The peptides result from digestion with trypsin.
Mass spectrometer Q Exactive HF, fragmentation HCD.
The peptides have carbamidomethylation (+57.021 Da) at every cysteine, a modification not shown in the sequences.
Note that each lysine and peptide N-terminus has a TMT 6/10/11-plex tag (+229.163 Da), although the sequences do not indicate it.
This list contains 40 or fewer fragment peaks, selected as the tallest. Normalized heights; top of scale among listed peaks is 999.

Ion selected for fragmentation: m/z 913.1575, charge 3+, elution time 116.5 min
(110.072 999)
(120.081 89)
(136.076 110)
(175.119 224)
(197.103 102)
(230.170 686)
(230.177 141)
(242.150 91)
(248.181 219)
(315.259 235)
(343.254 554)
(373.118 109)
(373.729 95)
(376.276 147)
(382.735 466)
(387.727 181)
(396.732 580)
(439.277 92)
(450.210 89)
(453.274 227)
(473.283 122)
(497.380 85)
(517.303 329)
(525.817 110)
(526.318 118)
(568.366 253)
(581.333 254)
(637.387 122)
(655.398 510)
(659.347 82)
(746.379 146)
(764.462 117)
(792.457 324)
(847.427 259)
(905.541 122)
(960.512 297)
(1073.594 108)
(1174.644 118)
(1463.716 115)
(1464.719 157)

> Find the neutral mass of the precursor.
2736.451 Da [(m/z − 1.00728) × 3].

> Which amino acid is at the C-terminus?
Arginine, written R.

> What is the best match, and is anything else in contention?
IPQSHIQQICETILTSGENLAR (confidence 99%)

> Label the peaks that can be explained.
  175.12 y1
  473.28 y4
  659.35 y6
  746.38 y7
  847.43 y8
  960.51 y9
  1073.59 y10
  1174.64 y11
  1463.72 y13
  343.25 b1
  568.37 b3
  655.40 b4
  792.46 b5
  396.73 b5²⁺
  905.54 b6
  453.27 b6²⁺
  517.30 b7²⁺
  581.33 b8²⁺
  637.39 b4-H2O
  387.73 b5-H2O²⁺
  315.26 a1
  764.46 a5
  242.15 internal-IQ
  450.21 internal-PQSH
  110.07 H immonium
  230.17 tag ion
  1464.72 y13 M+1

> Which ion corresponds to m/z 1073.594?
Assignment for m/z 1073.594: y10, i.e. the last 10 residues (ILTSGENLAR), charge 1+.

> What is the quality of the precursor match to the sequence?
Calculation gives m/z 913.1550, hence an error of +2.7 ppm.

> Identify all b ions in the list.
b1, b3, b4, b5, b6, b7 and b8.